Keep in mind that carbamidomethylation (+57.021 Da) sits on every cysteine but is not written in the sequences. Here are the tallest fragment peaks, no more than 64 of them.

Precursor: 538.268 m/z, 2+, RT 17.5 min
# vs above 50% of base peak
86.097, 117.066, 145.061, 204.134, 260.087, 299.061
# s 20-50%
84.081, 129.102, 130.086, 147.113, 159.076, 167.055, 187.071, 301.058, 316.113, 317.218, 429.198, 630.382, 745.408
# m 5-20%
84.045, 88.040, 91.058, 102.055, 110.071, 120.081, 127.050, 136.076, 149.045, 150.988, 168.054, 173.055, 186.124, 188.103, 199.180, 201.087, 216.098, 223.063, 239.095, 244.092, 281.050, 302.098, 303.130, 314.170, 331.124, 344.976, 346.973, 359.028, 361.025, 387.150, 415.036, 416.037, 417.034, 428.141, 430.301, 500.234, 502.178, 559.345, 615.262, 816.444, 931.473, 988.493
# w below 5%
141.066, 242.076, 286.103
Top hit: SGDADAEIIGK - very high, 99%
Intensity explained: 70% | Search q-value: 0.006 | Protein's organism: Roseburia intestinalis | Neutral mass: 1074.521 Da
Fragment annotation: immonium E-H2O (84.045), immonium K-NH3 (84.081), immonium L/I (86.097), immonium D (88.040), immonium E (102.055), a2 (117.066), b2-H2O (127.050), y1-H2O (129.102), y1-NH3 (130.086), b2 (145.061), y1 (147.113), internal DA-CO (159.076), internal GD (173.055), y2-H2O (186.124), internal DA (187.071), internal AE (201.087), y2 (204.134), b3-H2O (242.076), internal GDA (244.092), b3 (260.087), internal DAD (302.098), a4 (303.130), internal AEI (314.170), internal DAE (316.113), y3 (317.218), b4 (331.124), internal ADAE (387.150), b5-H2O (428.141), internal DAEI (429.198), y4 (430.301), y5 (559.345), y6 (630.382), y7 (745.408), y8 (816.444), y9 (931.473), y10 (988.493)

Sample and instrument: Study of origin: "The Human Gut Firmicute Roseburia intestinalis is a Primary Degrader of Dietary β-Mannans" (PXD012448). The biological material was derived from Roseburia intestinalis L1-82. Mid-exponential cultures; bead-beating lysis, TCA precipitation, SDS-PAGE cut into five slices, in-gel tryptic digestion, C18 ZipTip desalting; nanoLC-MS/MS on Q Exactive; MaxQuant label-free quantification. Experimental condition: strain: L1-82; genome: PRJNA30005; medium: YCFA with 0.5% glucose; time: mid-exponential phase. The digesting enzyme was trypsin. Instrument: Q Exactive, HCD.